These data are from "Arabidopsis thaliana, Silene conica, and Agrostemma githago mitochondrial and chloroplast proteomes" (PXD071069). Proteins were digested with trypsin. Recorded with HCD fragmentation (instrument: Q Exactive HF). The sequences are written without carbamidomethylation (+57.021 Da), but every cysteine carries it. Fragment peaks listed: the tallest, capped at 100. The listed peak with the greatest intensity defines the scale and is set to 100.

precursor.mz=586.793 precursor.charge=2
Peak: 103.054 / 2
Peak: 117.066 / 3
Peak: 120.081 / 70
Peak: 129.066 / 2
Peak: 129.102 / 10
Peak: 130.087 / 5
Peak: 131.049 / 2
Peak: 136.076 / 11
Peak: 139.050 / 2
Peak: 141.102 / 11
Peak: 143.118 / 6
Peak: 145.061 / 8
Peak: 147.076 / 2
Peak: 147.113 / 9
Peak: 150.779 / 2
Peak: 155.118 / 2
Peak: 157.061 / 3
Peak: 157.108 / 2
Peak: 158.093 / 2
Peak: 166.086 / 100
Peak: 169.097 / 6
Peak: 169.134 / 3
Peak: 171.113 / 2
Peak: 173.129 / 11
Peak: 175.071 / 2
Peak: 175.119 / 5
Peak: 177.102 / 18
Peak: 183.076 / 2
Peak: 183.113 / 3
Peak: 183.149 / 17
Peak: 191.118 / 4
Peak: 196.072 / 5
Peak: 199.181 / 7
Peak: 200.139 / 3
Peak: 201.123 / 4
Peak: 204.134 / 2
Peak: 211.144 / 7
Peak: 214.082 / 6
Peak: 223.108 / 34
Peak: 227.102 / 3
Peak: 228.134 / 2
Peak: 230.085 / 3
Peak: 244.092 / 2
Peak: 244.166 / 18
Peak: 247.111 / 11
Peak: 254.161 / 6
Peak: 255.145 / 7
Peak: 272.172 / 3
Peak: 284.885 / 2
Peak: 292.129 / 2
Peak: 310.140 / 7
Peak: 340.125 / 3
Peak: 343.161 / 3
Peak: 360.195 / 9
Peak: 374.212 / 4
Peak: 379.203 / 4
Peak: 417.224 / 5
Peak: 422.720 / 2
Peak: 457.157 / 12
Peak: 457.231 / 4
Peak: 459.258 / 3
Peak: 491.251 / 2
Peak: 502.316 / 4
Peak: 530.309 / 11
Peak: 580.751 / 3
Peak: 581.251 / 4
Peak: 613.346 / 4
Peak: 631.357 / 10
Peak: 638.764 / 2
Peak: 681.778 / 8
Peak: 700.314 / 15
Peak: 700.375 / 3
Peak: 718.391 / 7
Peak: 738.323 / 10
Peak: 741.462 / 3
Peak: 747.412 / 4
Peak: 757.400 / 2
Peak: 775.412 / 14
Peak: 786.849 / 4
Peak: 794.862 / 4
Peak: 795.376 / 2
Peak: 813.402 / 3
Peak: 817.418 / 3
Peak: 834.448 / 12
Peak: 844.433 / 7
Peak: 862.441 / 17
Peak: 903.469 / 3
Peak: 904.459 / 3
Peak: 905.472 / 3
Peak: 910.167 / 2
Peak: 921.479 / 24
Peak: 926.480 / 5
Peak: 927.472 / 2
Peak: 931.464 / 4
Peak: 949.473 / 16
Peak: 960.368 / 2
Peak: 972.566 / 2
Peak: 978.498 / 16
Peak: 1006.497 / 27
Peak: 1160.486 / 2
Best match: VM(+15.99)LLPEDDPK
Estimated confidence: very likely
Alternative assignments: none
Matched intensity: 12%; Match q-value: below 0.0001; Measured neutral mass: 1171.571 Da
Fragment matches: y1 at 147.113 | y2 at 244.166 | y6 at 700.314 | y7 at 813.402 | y8 at 926.480 | b2 at 247.111 | b3 at 360.195 | y1-H2O at 129.102 | y1-NH3 at 130.087 | b2-CH4SO at 183.113